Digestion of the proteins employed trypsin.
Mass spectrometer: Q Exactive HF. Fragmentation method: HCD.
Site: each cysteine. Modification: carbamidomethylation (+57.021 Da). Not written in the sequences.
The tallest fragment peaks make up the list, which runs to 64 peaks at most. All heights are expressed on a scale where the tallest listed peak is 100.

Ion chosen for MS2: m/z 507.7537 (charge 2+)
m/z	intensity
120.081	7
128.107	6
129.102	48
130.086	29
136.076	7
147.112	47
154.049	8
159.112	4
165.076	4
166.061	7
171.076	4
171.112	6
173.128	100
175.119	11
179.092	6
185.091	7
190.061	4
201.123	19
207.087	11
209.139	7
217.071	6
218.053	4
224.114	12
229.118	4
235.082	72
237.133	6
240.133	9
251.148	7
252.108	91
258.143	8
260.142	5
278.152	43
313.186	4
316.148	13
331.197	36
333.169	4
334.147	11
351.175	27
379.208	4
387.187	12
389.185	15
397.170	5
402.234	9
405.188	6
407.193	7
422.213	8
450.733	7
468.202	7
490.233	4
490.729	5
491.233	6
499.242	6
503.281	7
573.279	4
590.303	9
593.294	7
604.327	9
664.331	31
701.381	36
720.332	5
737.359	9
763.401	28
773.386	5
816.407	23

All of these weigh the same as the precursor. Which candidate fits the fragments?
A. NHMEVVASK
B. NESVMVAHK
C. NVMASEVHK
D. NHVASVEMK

Best fit: D

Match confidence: 99%
Peak assignments: y_1-H2O (129.102) | y_1-NH3 (130.086) | y_1 (147.112) | VA internal (171.112) | VE-CO internal (201.123) | HV-CO internal (209.139) | a_2 (224.114) | VE internal (229.118) | b_2-NH3 (235.082) | HV internal (237.133) | VAS-H2O internal (240.133) | b_2 (252.108) | VAS internal (258.143) | y_2-H2O (260.142) | y_2 (278.152) | SVE internal (316.148) | b_3-H2O (333.169) | b_3-NH3 (334.147) | b_3 (351.175) | ASVE internal (387.187) | y_3-H2O (389.185) | b_4-NH3 (405.188) | y_3 (407.193) | b_4 (422.213) | y_8(2+) (450.733) | b_5-H2O (491.233) | p-NH3(2+) (499.242) | b_6-H2O (590.303) | y_5 (593.294) | y_6 (664.331) | b_7-NH3 (720.332) | b_7 (737.359) | y_7 (763.401)